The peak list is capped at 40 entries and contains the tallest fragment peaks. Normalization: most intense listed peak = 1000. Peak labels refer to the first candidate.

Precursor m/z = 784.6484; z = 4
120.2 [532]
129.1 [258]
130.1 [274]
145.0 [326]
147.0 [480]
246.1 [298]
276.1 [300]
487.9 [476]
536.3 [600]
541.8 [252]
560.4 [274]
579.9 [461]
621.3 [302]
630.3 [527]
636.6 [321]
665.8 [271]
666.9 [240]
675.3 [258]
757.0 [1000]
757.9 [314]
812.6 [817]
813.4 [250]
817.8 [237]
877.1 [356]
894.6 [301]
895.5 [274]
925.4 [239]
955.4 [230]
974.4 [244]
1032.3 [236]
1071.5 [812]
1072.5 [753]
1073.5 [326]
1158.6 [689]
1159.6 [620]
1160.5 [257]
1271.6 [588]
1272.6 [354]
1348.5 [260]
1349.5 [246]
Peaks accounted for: no ion series assigned
Candidates, best first: unknown
Neutral mass: 3134.564 Da

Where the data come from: Sample source (organism): Xenopus laevis. Sample conditions: material: egg extract; extract: biotinylated H3.3 N-terminal tail peptide pull-down, streptavidin beads. Digestion: trypsin. Spectra were acquired by HCD fragmentation; the instrument was Orbitrap Fusion. Expect fragment mass errors of up to 0.5 m/z.